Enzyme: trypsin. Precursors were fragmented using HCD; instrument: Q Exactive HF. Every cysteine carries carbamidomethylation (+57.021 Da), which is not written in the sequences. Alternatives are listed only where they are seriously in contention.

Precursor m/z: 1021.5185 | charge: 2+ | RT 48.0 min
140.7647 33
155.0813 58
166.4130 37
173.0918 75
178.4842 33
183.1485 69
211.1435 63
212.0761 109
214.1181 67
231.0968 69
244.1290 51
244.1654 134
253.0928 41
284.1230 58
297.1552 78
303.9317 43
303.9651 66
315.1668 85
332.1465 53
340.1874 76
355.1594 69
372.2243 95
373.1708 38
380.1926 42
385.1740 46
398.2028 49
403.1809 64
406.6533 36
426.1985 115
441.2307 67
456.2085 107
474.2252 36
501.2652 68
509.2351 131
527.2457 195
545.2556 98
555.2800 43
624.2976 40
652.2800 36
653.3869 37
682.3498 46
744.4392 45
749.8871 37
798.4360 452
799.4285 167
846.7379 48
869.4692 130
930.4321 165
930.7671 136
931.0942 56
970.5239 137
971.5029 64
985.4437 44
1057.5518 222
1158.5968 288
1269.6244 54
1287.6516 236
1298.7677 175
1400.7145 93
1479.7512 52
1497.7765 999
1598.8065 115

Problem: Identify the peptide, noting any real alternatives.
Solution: AAATETPIETSTAPSLEGAPK (99%)

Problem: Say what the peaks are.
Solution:
int(AT-18): 155.0813
int(AT): 173.0918
int(PI-28): 183.1485
int(PI): 211.1435
b3: 214.1181
int(TE): 231.0968
int(AAT): 244.1290
y2: 244.1654
b4-18: 297.1552
b4: 315.1668
int(TET): 332.1465
int(PIE): 340.1874
int(EGAP): 355.1594
y4: 372.2243
int(AATE): 373.1708
int(ATET): 403.1809
b5-18: 426.1985
int(ETPI): 441.2307
y5: 501.2652
b6-18: 527.2457
b6: 545.2556
int(PSLEGA): 555.2800
b7-18: 624.2976
y8: 798.4360
y9: 869.4692
y10: 970.5239
y11: 1057.5518
y12: 1158.5968
y13-18: 1269.6244
y13: 1287.6516
y14: 1400.7145
y15-18: 1479.7512
y15: 1497.7765
y16: 1598.8065